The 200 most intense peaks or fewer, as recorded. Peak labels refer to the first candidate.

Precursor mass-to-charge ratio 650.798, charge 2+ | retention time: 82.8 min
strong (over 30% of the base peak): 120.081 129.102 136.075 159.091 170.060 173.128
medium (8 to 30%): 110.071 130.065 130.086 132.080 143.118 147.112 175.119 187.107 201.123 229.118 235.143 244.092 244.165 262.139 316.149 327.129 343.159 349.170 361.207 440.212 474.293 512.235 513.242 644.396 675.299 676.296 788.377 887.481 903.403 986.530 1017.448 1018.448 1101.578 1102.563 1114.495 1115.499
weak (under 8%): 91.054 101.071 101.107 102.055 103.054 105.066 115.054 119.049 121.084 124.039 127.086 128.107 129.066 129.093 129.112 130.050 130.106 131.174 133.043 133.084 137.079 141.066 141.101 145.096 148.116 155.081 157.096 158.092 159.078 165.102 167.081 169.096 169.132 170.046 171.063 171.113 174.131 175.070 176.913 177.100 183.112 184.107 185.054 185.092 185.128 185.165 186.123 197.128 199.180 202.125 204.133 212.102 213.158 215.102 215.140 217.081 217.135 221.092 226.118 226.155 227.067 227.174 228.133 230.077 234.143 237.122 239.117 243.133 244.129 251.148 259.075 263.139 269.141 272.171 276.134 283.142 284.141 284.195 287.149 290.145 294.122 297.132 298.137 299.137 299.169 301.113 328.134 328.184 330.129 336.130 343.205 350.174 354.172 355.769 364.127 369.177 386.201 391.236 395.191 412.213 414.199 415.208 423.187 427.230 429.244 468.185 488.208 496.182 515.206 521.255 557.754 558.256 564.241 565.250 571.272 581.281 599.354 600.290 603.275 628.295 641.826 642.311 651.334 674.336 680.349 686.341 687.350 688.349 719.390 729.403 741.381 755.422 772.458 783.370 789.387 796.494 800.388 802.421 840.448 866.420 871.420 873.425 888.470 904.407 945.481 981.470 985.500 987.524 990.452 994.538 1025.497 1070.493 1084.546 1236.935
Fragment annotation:
y1 +K: 147.112
y2 +D: 262.139
y3 +S: 349.170
y4 +Y: 512.235
y5 +Y: 675.299
y6 +I: 788.377
y7 +D: 903.403
y8 +N: 1017.448
y9 +P: 1114.495
y9^2+: 557.754
b2 +WP: 284.141
y1-H2O: 129.102
y1-NH3: 130.086
y2-H2O: 244.129
b4-NH3: 496.182
int(PND): 327.129
int(NDI): 343.159
int(PNDI): 440.212
int(PNDIY): 603.275
K immonium: 101.107
Y immonium: 136.075
W immonium: 159.091
Y immonium isotope: 137.079
y1 isotope: 148.116
int(PND) isotope: 328.134
y3 isotope: 350.174
y4 isotope: 513.242
y9^2+ isotope: 558.256
y5 isotope: 676.296
y6 isotope: 789.387
y7 isotope: 904.407
y8 isotope: 1018.448
y9 isotope: 1115.499
Proposed peptides:
1. WPNDIYYSDK | 0.99
Theoretical neutral mass: 1299.5772 Da
Source protein: HLCS (MEDL_61780, A0A8S3V5B8)
Observed mass: 1299.581 Da

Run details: The sample under study is from Mytilus edulis. Digestion was done with trypsin. MS/MS acquired on Q Exactive.